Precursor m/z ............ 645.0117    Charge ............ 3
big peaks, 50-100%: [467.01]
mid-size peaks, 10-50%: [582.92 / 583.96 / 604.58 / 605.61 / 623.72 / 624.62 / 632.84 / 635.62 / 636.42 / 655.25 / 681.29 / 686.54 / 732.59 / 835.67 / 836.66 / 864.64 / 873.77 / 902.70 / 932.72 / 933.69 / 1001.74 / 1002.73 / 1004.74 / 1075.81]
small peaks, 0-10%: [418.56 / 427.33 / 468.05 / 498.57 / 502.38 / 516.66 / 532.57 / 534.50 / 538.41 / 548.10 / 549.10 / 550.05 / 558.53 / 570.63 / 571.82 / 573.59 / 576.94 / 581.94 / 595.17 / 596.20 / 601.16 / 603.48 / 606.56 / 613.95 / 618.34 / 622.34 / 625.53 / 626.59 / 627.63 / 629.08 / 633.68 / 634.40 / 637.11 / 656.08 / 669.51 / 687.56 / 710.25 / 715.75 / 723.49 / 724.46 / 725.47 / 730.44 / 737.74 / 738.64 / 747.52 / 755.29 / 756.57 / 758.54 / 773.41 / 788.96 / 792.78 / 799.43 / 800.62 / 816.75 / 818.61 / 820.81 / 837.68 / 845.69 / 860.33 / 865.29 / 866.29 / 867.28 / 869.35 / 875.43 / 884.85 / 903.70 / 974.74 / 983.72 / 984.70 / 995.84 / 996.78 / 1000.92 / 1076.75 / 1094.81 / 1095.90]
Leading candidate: SPM(ox)QLISEVPPIVVHDR
Estimated confidence: high, 99%
Modified residues: oxidation on M3
Chemical formula: C85H141N23O26S
Monoisotopic mass: 1932.0139 Da
Explained intensity: 36%
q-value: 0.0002
Protein match: Zinc finger CHCC-type domain-containing protein (SELMODRAFT_59776, D8SEV9)
Protein positions: 14-30
Species: Selaginella moellendorffii
Measured neutral mass: 1932.013 Da
Residues whose order the peaks leave open: S1-P2, M3-L5, S7-E8, P11-I12, H15-R17
Identified fragments:
- y3, 427.33
- y7, 835.67
- y8, 932.72
- y8²⁺, 467.01
- y11²⁺, 624.62
- y12²⁺, 681.29
- y15³⁺, 583.96
- b6, 686.54
- b8, 902.70
- b9, 1001.74
- b12²⁺, 655.25
- y7 isotope, 836.66
- b8 isotope, 903.70
- y8 isotope, 933.69
- b9 isotope, 1002.73

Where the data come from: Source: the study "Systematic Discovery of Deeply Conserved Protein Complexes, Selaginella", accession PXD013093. The sample comes from Selaginella moellendorffii. The sample: run type: fraction series; material: green tissue; extract: native protein extract, size exclusion chromatography; fraction: SEC fraction 04. Protein cleavage by trypsin. Acquisition was done on Orbitrap Fusion Lumos. Fragment masses are of low resolution, good to about 0.5 m/z.